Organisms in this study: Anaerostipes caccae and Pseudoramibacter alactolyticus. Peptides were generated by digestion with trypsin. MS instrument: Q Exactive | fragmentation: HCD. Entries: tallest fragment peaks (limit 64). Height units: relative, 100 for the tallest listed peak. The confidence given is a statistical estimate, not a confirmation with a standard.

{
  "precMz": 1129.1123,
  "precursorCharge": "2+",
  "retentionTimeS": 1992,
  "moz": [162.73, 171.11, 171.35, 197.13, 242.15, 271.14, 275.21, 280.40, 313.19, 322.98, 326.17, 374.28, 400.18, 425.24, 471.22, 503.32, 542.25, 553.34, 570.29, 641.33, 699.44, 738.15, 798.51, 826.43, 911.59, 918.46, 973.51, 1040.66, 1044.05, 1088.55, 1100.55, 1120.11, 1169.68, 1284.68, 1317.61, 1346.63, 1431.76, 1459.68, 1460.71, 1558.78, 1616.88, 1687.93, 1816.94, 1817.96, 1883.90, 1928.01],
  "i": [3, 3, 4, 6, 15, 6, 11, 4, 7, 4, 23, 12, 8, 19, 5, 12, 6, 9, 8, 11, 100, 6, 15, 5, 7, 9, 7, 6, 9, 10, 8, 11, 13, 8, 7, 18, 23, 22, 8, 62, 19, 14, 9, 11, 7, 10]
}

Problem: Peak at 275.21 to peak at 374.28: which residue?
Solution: The peaks are 99.07 apart, matching valine (V) with residue mass 99.07.

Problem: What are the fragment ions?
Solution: y2+ (275.21); y3+ (374.28); y4+ (503.32); y6+ (699.44); y7+ (798.51); y8+ (911.59); y10+ (1169.68); y12+ (1431.76); y14+ (1616.88); y15+ (1687.93); y16+ (1816.94); y19++ (1044.05); b2+ (171.11); b3+ (242.15); b4+ (313.19); b6+ (570.29); b7+ (641.33); b9+ (826.43); b10+ (973.51); b11+ (1088.55); b13+ (1346.63); b15+ (1558.78); y17-NH3+ (1928.01); p-H2O++ (1120.11); internal-VP (197.13); internal-AAQ (271.14); internal-PVE (326.17); internal-AAQE (400.18); internal-VPVE (425.24); internal-PVEVK (553.34); y16+ isotope (1817.96)

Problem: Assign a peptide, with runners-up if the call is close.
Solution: AVAAQEAGKFDEEIVPVEVKK
Match confidence: almost certain